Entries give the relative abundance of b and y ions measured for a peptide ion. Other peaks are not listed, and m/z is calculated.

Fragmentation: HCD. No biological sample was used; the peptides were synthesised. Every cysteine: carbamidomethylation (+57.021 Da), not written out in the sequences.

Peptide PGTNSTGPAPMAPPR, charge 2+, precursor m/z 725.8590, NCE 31
```
155.081; 41.2% <b2>
175.119; 23.3% <y1>
256.129; 24.3% <b3>
272.172; 8.1% <y2>
369.224; 89.3% <y3>
370.172; 27.4% <b4>
418.726; 2.0% <y8 2+>
447.237; 3.1% <y9 2+>
457.204; 19.7% <b5>
497.761; 2.2% <y10 2+>
558.252; 4.8% <b6>
571.302; 2.5% <y5>
615.273; 3.6% <b7>
668.355; 62.5% <y6>
677.333; 1.4% <y14 2+>
739.392; 4.2% <y7>
783.363; 4.7% <b9>
836.445; 57.3% <y8>
880.416; 4.9% <b10>
893.466; 100.0% <y9>
994.514; 46.3% <y10>
1011.456; 2.0% <b11>
1081.546; 38.6% <y11>
1179.546; 2.5% <b13>
1195.589; 21.5% <y12>
1296.636; 5.3% <y13>
1353.658; 11.8% <y14>
```

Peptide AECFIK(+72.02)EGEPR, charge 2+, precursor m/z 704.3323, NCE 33
```
175.119; 100.0% <y1>
272.172; 18.9% <y2>
458.236; 16.2% <y4>
587.278; 11.0% <y5>
787.394; 38.0% <y6>
900.479; 20.7% <y7>
1047.547; 16.7% <y8>
```

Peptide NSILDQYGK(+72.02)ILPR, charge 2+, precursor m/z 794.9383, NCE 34
```
175.119; 37.9% <y1>
202.082; 33.3% <b2>
272.172; 51.5% <y2>
315.166; 55.9% <b3>
385.256; 26.8% <y3>
428.250; 3.9% <b4>
498.340; 13.2% <y4>
698.456; 7.5% <y5>
707.882; 14.6% <b12 2+>
755.477; 52.4% <y6>
918.541; 48.5% <y7>
1046.599; 77.7% <y8>
1161.626; 100.0% <y9>
1274.710; 86.4% <y10>
1387.794; 8.3% <y11>
```

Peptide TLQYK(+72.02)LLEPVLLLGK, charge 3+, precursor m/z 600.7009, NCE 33
```
147.113; 5.6% <y1>
204.134; 18.2% <y2>
215.139; 16.5% <b2>
317.218; 25.7% <y3>
343.198; 16.8% <b3>
353.692; 8.7% <b5 2+>
370.257; 34.7% <y7 2+>
430.302; 18.9% <y4>
506.261; 10.9% <b4>
543.386; 36.6% <y5>
642.455; 14.3% <y6>
706.377; 30.2% <b5>
739.508; 100.0% <y7>
819.461; 26.1% <b6>
868.550; 22.6% <y8>
932.545; 4.0% <b7>
981.634; 8.8% <y9>
1061.588; 3.1% <b8>
1094.718; 4.5% <y10>
```

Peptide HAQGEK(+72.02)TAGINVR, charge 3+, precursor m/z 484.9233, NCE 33
```
175.119; 12.1% <y1>
209.103; 26.6% <b2>
251.161; 0.8% <y4 2+>
274.187; 3.9% <y2>
337.162; 9.5% <b3>
362.175; 5.0% <b6 2+>
388.230; 21.1% <y3>
394.183; 9.1% <b4>
412.698; 7.7% <b7 2+>
448.217; 0.7% <b8 2+>
501.314; 14.6% <y4>
523.226; 26.9% <b5>
558.336; 100.0% <y5>
629.373; 62.8% <y6>
723.342; 15.8% <b6>
730.421; 47.7% <y7>
824.390; 3.8% <b7>
895.427; 0.8% <b8>
930.537; 2.9% <y8>
952.448; 1.6% <b9>
```

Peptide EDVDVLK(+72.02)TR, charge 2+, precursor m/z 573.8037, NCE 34
```
175.119; 71.5% <y1>
245.077; 48.9% <b2>
276.167; 23.2% <y2>
344.145; 8.5% <b3>
459.172; 6.9% <b4>
476.283; 53.3% <y3>
509.282; 4.7% <y8 2+>
589.367; 100.0% <y4>
688.435; 42.8% <y5>
803.462; 54.2% <y6>
902.531; 5.7% <y7>
```

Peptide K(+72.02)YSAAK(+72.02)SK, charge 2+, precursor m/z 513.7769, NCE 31
```
147.113; 11.6% <y1>
234.145; 15.0% <y2>
364.187; 14.9% <b2>
434.261; 12.4% <y3>
451.219; 11.8% <b3>
505.298; 14.1% <y4>
522.256; 0.3% <b4>
576.335; 16.0% <y5>
593.293; 2.8% <b5>
663.367; 100.0% <y6>
793.409; 0.3% <b6>
826.430; 31.1% <y7>
```

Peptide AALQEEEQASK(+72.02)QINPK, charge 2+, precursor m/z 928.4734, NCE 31
```
143.081; 10.3% <b2>
147.113; 21.0% <y1>
244.166; 100.0% <y2>
256.166; 26.1% <b3>
358.208; 59.0% <y3>
384.224; 14.2% <b4>
471.293; 17.8% <y4>
513.267; 19.1% <b5>
599.351; 18.1% <y5>
642.309; 6.3% <b6>
799.467; 23.0% <y6>
886.499; 69.7% <y7>
899.411; 4.2% <b8>
957.536; 52.2% <y8>
970.448; 6.5% <b9>
1057.480; 1.8% <b10>
1085.595; 28.3% <y9>
1214.638; 36.1% <y10>
1257.596; 1.7% <b11>
1343.680; 29.4% <y11>
1385.654; 1.9% <b12>
1472.723; 18.7% <y12>
1600.781; 0.8% <y13>
1612.781; 1.3% <b14>
```